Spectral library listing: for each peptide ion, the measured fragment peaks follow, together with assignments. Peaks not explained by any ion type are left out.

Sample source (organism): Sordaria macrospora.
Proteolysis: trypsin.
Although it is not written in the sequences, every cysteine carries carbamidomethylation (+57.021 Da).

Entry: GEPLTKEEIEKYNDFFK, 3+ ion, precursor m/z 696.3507
mz:147.111 ab:18 id:y1
mz:159.076 ab:52 id:a2
mz:183.149 ab:46 id:int(PL-CO)
mz:187.071 ab:25 id:b2
mz:211.144 ab:24 id:int(PL)
mz:230.150 ab:10 id:int(TK)
mz:294.180 ab:16 id:y2
mz:441.250 ab:24 id:y3
mz:481.239 ab:7 id:y7^2+
mz:634.327 ab:100 id:y15^3+
mz:670.321 ab:22 id:y5
mz:698.370 ab:11 id:int(PLTKEE)
mz:722.346 ab:15 id:y11-H2O^2+
mz:731.352 ab:11 id:y11^2+
mz:795.392 ab:19 id:y12^2+
mz:833.381 ab:47 id:y6
mz:845.916 ab:64 id:y13^2+
mz:902.455 ab:35 id:y14^2+
mz:950.987 ab:63 id:y15^2+
mz:961.478 ab:26 id:y7
mz:1090.527 ab:25 id:y8
mz:1203.588 ab:14 id:y9
mz:1332.637 ab:15 id:y10
mz:1461.690 ab:26 id:y11
mz:1882.948 ab:38 id:y15-H2O
Confidence: 0.99

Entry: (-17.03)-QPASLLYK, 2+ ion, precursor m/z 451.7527
mz:70.064 ab:39 id:P immonium
mz:84.045 ab:8 id:a1
mz:84.081 ab:21 id:K-NH3 immonium
mz:86.097 ab:59 id:L/I immonium
mz:129.102 ab:35 id:y1-H2O
mz:131.082 ab:24 id:int(AS-CO)
mz:136.076 ab:15 id:Y immonium
mz:141.066 ab:6 id:int(AS-H2O)
mz:147.113 ab:60 id:y1
mz:159.076 ab:13 id:int(AS)
mz:181.097 ab:63 id:a2
mz:201.124 ab:9 id:int(SL)
mz:209.092 ab:86 id:b2
mz:252.135 ab:13 id:a3
mz:254.151 ab:18 id:int(ASL-H2O)
mz:272.161 ab:14 id:int(ASL)
mz:292.165 ab:11 id:y2-H2O
mz:310.175 ab:100 id:y2
mz:314.208 ab:14 id:int(SLL)
mz:339.167 ab:5 id:a4
mz:349.149 ab:57 id:b4-H2O
mz:367.163 ab:24 id:b4
mz:423.260 ab:46 id:y3
mz:462.234 ab:28 id:b5-H2O
mz:480.245 ab:5 id:b5
mz:536.341 ab:35 id:y4
mz:623.374 ab:39 id:y5
mz:694.410 ab:42 id:y6
Confidence: 0.99

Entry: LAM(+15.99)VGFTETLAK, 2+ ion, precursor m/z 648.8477
mz:120.081 ab:30 id:F immonium
mz:129.103 ab:19 id:y1-H2O
mz:130.087 ab:9 id:y1-NH3
mz:147.113 ab:14 id:y1
mz:157.134 ab:16 id:a2
mz:185.128 ab:22 id:b2
mz:218.149 ab:9 id:y2
mz:219.080 ab:8 id:int(AM(+15.99))
mz:219.116 ab:29 id:int(M(+15.99)V-CO)
mz:247.110 ab:10 id:int(M(+15.99)V)
mz:268.166 ab:11 id:b3-CH4SO
mz:332.163 ab:34 id:b3
mz:432.281 ab:12 id:y4
mz:488.257 ab:9 id:b5
mz:616.847 ab:9 id:precursor-CH4SO^2+
mz:662.371 ab:20 id:y6
mz:809.442 ab:21 id:y7
mz:866.462 ab:100 id:y8
mz:965.531 ab:55 id:y9
mz:1112.571 ab:9 id:y10
Confidence: 0.99